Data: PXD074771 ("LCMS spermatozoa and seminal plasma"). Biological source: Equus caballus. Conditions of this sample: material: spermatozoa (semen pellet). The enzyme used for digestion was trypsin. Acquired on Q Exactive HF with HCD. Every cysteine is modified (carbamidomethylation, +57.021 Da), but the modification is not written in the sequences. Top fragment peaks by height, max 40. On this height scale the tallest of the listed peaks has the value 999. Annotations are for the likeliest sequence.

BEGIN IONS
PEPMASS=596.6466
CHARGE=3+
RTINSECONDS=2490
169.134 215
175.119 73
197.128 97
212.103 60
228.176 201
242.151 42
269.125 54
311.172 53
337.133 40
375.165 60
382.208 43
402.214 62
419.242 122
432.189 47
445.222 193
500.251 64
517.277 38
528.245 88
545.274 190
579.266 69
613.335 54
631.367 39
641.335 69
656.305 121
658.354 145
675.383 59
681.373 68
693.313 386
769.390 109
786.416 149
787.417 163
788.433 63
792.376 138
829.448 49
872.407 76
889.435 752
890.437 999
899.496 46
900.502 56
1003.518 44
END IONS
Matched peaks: 169.134 -> internal-PV-CO, 175.119 -> y1, 197.128 -> internal-PV, 212.103 -> internal-PN, 242.151 -> internal-LQ, 269.125 -> internal-GPN, 311.172 -> internal-PVN, 375.165 -> internal-PNY, 382.208 -> b4, 402.214 -> y3-NH3, 419.242 -> y3, 432.189 -> internal-GPNY, 445.222 -> y7²⁺, 517.277 -> a5, 528.245 -> b5-NH3, 545.274 -> b5, 579.266 -> y4, 641.335 -> b6-NH3, 658.354 -> b6, 693.313 -> y5, 769.390 -> b7-NH3, 786.416 -> b7, 792.376 -> y6, 872.407 -> y7-NH3, 889.435 -> y7, 899.496 -> b8
Suggested sequence: LGPNYLQIPVNCPFR (near certain, 99%)
Elemental formula: C82H126N22O21S
Monoisotopic mass: 1786.9189 Da
Matched intensity: 63%
Bonds covered: 10 of 14
From protein: Catalase (CAT, F7D854)
Taxon: Equus caballus
Neutral mass: 1786.918 Da
Stretches of unproven order: L1-N4, P13-F14